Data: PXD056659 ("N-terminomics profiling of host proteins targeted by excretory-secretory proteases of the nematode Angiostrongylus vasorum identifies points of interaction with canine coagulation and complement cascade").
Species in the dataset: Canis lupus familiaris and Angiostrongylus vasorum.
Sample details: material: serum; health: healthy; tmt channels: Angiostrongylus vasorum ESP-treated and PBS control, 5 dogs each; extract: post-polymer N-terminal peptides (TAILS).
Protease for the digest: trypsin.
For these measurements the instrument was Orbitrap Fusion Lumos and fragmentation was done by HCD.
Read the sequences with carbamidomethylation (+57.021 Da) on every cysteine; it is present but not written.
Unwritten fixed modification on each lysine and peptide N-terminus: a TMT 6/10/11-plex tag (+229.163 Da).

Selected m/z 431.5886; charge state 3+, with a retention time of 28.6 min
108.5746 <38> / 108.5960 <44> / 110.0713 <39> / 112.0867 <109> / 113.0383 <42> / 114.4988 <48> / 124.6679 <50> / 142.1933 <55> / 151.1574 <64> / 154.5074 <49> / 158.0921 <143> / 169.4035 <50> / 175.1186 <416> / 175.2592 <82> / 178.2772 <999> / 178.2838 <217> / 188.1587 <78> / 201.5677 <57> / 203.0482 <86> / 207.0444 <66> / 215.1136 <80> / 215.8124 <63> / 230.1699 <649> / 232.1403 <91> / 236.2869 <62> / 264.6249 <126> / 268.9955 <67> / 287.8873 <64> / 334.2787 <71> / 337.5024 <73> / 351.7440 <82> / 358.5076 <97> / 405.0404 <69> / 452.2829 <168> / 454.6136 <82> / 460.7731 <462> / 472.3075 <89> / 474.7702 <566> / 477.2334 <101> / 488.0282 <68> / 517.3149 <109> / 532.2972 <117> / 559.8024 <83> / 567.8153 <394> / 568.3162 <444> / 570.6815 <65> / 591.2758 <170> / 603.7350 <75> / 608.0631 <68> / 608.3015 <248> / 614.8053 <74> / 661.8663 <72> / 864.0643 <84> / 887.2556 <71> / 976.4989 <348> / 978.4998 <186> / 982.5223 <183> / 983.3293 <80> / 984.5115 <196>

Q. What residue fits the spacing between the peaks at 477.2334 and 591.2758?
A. The interval measures 114.0424 and matches asparagine (N), residue mass 114.0429.

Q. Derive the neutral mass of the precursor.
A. Applying (m/z − 1.00728) × 3 yields 1291.744 Da.

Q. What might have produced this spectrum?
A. CSNKIGR
Conf.: 99%

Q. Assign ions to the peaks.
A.
| m/z | ion |
|---|---|
| 230.1699 | whole tag |
| 474.7702 | b4^2 |
| 175.1186 | y1 |
| 591.2758 | b3 |
| 452.2829 | y6^2 |
| 158.0921 | y1-17 |
| 112.0867 | imm. R-17 |
| 477.2334 | b2 |
| 232.1403 | y2 |
| 351.7440 | y4^2 |
| 215.1136 | y2-17 |

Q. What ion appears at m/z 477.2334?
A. m/z 477.2334 represents b2, namely the first 2 residues (CS), charge 1+.